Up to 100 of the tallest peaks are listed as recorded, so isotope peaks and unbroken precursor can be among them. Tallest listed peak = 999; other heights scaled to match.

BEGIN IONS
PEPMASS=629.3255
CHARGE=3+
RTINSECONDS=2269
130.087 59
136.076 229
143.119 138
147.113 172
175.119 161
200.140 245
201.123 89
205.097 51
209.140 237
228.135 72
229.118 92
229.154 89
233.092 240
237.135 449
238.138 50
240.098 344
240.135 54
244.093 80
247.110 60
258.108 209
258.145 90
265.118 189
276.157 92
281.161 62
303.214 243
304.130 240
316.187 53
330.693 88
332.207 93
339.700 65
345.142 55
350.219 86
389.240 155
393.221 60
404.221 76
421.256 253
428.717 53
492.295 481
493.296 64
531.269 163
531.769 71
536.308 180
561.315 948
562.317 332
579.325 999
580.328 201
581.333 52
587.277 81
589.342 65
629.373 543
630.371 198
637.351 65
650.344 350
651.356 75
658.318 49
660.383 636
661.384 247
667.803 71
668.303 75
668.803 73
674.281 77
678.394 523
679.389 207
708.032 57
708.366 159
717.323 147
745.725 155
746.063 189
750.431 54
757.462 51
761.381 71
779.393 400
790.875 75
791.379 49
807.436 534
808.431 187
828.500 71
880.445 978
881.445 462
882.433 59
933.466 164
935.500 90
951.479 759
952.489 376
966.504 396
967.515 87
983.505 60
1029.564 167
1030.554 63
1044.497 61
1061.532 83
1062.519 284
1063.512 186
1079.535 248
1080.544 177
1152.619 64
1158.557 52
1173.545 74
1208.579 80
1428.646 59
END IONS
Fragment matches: 579.325 is b6; 880.445 is y7; 561.315 is b6-H2O; 951.479 is y8; 660.383 is b7-H2O; 807.436 is b8; 678.394 is b7; 492.295 is b5; 881.445 is y7 isotope; 237.135 is b2; 779.393 is y6; 952.489 is y8 isotope; 240.098 is int EQ-H2O; 562.317 is b6-H2O isotope; 1062.519 is y9-NH3; 421.256 is b4; 1079.535 is y9; 661.384 is b7-H2O isotope; 209.140 is a2; 258.108 is int EQ; 580.328 is b6 isotope; 536.308 is y4; 1080.544 is y9 isotope; 147.113 is y1; 933.466 is y8-H2O; 531.269 is y9-H2O++; 389.240 is y3; 332.207 is b3-H2O; 276.157 is y2; 229.118 is int VE; 935.500 is b9; 258.145 is y2-H2O; 201.123 is int VE-CO; 330.693 is b7-H2O++; 350.219 is b3; 1061.532 is y9-H2O; 244.093 is int EN; 1208.579 is y10; 404.221 is b8++; 531.769 is y9-H2O++ isotope; 761.381 is y6-H2O; 339.700 is b7++; 493.296 is b5 isotope; 281.161 is b6-H2O++; 130.087 is y1-NH3; 345.142 is int TEN; 581.333 is b6 2nd isotope; 238.138 is b2 isotope
Proposed peptide: HVLAASVEQATENFLEK
How sure: confident, 99%
Mods: none
Formula: C83H132N22O28
Error: -1.8 ppm
Intensity explained: 65%
Bond coverage: 14 of 16
Source protein: Catenin alpha-1 (CTNNA1, P35221)
Position in protein: 59-75
Protein's organism: Homo sapiens
Order taken from the database: H1-V2, E12-N13

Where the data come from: Material from Homo sapiens was analysed. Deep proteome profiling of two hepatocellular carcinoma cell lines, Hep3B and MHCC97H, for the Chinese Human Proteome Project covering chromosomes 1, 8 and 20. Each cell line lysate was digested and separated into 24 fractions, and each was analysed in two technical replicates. Sample details: run type: fraction series; strain: Hep3B; material: cells; health: hepatocellular carcinoma; method: Q Exactive, data-dependent LC-MS/MS; fraction: fraction 7. Fragmentation mode: HCD.